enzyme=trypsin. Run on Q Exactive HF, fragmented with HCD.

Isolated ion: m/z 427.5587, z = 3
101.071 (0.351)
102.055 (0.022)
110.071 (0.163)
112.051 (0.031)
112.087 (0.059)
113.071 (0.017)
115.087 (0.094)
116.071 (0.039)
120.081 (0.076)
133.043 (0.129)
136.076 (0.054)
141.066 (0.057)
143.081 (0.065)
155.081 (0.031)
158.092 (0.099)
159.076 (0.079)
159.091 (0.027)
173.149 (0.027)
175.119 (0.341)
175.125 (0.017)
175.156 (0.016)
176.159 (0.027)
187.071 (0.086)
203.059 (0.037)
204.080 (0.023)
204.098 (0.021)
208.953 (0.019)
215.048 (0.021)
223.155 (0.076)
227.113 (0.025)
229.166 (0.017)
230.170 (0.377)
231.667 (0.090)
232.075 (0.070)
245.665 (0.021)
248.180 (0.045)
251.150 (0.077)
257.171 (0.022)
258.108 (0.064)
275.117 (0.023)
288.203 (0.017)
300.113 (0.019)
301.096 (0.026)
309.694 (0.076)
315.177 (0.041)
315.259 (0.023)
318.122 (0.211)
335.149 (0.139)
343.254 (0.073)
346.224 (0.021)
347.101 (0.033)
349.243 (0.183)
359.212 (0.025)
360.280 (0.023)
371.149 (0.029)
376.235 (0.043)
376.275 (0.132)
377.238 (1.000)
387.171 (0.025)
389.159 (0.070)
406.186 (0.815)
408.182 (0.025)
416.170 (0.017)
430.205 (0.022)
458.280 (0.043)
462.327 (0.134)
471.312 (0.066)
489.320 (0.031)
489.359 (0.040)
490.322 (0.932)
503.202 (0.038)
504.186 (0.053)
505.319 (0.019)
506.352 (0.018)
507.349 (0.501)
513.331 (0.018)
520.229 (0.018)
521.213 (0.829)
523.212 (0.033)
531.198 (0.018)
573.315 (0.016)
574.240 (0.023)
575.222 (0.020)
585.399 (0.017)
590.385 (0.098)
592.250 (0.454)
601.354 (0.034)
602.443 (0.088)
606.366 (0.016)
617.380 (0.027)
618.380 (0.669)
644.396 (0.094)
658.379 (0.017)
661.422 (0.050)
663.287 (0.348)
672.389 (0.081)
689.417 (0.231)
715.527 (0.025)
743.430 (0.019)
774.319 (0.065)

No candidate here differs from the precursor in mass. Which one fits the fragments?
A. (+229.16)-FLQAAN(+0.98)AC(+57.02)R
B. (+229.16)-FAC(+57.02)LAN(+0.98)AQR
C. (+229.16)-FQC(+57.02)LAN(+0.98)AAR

A ((+229.16)-FLQAAN(+0.98)AC(+57.02)R).

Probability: 99%
Matched peaks: y1 = 175.119, y2 = 335.149, y3 = 406.186, y4 = 521.213, y5 = 592.250, y6 = 663.287, b1 = 377.238, b2 = 490.322, b3 = 618.380, b4 = 689.417, y1-17 = 158.092, y2-17 = 318.122, y3-17 = 389.159, y4-18 = 503.202, y4-17 = 504.186, y5-17 = 575.222, y7-17 = 774.319, b3-17 = 601.354, b4-17 = 672.389, b5-17 = 743.430, a1 = 349.243, a2 = 462.327, a3 = 590.385, a4 = 661.422, internal AA-28 = 115.087, internal AA = 143.081, internal AN(+0.98)-28 = 159.076, internal AN(+0.98) = 187.071, internal AC(+57.02)-28 = 204.080, internal AC(+57.02) = 232.075, internal AAN(+0.98) = 258.108, internal N(+0.98)AC(+57.02) = 347.101, imm Q = 101.071, imm R-17 = 112.087, imm F = 120.081, imm C(cam) = 133.043, tag ion = 230.170